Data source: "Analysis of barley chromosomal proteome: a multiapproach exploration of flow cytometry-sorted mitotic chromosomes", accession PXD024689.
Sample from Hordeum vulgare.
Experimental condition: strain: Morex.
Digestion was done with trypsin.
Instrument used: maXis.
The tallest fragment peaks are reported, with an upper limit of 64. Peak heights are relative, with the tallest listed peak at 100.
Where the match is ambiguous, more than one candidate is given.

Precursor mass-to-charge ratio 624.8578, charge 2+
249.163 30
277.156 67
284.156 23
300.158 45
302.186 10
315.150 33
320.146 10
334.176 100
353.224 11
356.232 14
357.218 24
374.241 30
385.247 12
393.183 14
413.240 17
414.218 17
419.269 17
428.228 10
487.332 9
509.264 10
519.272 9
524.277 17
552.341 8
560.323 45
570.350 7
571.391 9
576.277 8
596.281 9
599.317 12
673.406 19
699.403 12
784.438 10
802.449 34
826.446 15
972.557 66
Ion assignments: 374.241 y(3) | 560.323 y(4) | 673.406 y(5) | 802.449 y(6) | 972.557 y(8) | 277.156 b(2) | 334.176 b(3) | 356.232 y(3)-H2O | 357.218 y(3)-NH3 | 784.438 y(6)-H2O | 249.163 a(2) | 300.158 int. GIE | 413.240 int. IGIE | 414.218 int. WQV | 428.228 int. LWQ
Peptide candidates:
* YIGIELWQVK [confident, 99%]
Modified residues: none
Elemental formula: C61H93N13O15
Error: +7.7 ppm
Explained intensity: 67%
Bonds covered: 6 of 9
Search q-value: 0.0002
Precursor neutral mass: 1247.701 Da
Order not shown by the fragments: Y1-I2, Q8-K10